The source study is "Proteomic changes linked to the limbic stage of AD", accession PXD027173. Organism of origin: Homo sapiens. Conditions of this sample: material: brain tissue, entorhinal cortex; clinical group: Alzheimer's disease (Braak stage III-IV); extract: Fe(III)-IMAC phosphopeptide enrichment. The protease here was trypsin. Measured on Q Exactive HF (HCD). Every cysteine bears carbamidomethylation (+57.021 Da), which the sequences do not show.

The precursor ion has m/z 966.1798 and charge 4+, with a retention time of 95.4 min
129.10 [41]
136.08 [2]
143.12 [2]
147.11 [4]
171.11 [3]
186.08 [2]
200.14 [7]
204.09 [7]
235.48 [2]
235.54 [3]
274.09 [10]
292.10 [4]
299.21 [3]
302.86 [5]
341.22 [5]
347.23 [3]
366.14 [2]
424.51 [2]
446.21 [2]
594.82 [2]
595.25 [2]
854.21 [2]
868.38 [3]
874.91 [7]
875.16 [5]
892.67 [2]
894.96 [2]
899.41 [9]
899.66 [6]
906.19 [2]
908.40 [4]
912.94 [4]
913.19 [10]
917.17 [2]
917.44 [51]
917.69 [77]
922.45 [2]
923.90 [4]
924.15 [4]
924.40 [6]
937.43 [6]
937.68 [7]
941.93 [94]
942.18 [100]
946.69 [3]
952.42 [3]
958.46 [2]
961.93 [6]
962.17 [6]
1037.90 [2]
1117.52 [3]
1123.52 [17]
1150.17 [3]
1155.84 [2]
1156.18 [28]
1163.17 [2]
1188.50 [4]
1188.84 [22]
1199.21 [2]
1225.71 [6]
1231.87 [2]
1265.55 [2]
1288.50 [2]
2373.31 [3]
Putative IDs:
- VAKPDLVHQEAVDKEESYES[+79.9663]SGEHES[+79.9663]LTMESLK [10%]
- VAKPDLVHQEAVDKEESYESSGEHES[+79.9663]LT[+79.9663]MESLK [5%]
- VAKPDLVHQEAVDKEES[+79.9663]YESSGEHES[+79.9663]LTMESLK [5%]
- VAKPDLVHQEAVDKEESYESS[+79.9663]GEHES[+79.9663]LTMESLK [5%]
The fragments leave the site open.
Measured neutral mass: 3860.690 Da
What each peak is for the leading candidate: y1-H2O at 129.10, parent-NH3(4+) iso1 at 962.17, parent-NH3(4+) at 961.93, y1 at 147.11, y30(3+) at 1188.50, b3 at 299.21, b2 at 171.11, y3 at 347.23, imm Y at 136.08, b16(2+) at 894.96, b11(2+) at 594.82, a2 at 143.12